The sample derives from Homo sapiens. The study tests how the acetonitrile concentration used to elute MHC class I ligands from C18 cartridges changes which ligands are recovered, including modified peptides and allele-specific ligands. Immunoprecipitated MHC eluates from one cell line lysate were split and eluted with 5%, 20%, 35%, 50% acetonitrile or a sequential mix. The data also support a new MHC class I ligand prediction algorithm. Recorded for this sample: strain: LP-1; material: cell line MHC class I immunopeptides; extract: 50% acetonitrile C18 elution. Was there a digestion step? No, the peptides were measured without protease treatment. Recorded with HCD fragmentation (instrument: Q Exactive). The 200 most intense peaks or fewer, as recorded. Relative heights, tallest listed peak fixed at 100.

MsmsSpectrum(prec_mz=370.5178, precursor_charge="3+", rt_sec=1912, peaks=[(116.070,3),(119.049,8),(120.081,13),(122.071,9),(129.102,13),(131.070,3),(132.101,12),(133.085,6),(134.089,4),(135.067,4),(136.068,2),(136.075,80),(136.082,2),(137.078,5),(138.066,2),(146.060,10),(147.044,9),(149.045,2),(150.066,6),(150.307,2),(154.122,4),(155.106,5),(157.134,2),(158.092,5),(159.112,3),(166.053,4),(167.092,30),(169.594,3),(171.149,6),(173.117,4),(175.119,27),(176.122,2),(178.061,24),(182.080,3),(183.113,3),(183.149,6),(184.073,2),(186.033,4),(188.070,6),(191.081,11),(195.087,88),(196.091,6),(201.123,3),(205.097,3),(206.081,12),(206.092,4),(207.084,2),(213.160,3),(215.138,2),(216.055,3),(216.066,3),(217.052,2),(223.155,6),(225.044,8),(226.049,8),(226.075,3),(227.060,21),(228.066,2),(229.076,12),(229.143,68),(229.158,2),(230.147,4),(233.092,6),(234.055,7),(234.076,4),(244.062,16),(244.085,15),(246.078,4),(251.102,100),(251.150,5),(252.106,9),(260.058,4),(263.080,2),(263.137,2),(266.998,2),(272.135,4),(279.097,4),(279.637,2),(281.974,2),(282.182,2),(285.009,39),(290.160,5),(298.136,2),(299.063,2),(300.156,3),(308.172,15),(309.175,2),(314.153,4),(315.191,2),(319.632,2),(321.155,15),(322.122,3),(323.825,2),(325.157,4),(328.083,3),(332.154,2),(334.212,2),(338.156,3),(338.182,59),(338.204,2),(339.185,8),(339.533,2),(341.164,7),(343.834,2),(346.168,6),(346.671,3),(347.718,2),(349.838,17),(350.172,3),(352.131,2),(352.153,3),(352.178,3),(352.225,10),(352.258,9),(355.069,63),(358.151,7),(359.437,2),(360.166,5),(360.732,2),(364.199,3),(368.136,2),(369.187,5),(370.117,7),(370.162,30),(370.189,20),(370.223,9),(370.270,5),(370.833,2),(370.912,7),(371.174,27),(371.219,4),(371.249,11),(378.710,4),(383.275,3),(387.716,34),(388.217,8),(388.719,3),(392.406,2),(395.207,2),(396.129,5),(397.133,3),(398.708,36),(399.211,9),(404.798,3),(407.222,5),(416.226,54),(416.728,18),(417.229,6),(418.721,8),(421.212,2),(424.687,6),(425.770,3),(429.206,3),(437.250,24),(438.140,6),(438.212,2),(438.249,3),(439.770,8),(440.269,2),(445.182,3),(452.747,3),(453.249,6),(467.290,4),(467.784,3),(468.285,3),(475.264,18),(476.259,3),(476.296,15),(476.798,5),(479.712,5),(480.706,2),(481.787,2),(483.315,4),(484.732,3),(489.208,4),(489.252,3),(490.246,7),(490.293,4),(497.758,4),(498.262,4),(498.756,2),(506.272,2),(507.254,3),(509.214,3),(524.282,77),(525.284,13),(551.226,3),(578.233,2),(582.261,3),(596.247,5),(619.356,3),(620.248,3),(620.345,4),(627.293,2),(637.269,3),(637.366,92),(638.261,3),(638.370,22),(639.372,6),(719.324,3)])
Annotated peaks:
m/z 175.119: y1 +R
m/z 338.182: y2 +Y
m/z 169.594: y2^2+
m/z 437.250: y3 +V
m/z 524.282: y4 +S
m/z 637.366: y5 +L
m/z 387.716: y6^2+ +H
m/z 416.226: y7^2+ +G
m/z 497.758: y8^2+ +Y
m/z 279.097: b2 +DY
m/z 158.092: y1-17
m/z 321.155: y2-17
m/z 506.272: y4-18
m/z 507.254: y4-17
m/z 619.356: y5-18
m/z 620.345: y5-17
m/z 378.710: y6-18^2+
m/z 407.222: y7-18^2+
m/z 251.102: a2
m/z 167.092: internal GH-28
m/z 183.113: internal LS-18
m/z 195.087: internal GH
m/z 201.123: internal LS
m/z 223.155: internal HL-28
m/z 251.150: internal HL
m/z 263.137: internal VY
m/z 308.172: internal GHL
m/z 350.172: internal SVY
m/z 358.151: internal YGH
m/z 136.075: immonium Y
m/z 137.078: immonium Y iso1
m/z 176.122: y1 iso1
m/z 196.091: internal GH iso1
m/z 252.106: a2 iso1
m/z 309.175: internal GHL iso1
m/z 339.185: y2 iso1
m/z 388.217: y6^2+ iso1
m/z 388.719: y6^2+ iso2
m/z 416.728: y7^2+ iso1
m/z 417.229: y7^2+ iso2
m/z 498.262: y8^2+ iso1
m/z 525.284: y4 iso1
m/z 638.370: y5 iso1
m/z 639.372: y5 iso2
Leading candidate: DYGHLSVYR (prob. 99%)
Modified residues: none | Theoretical neutral mass: 1108.5302 Da | Matched intensity: 46% | Cleavages seen: 8 of 8 | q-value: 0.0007 | Protein's organism: Homo sapiens | Measured neutral mass: 1108.532 Da | Order taken from the database: none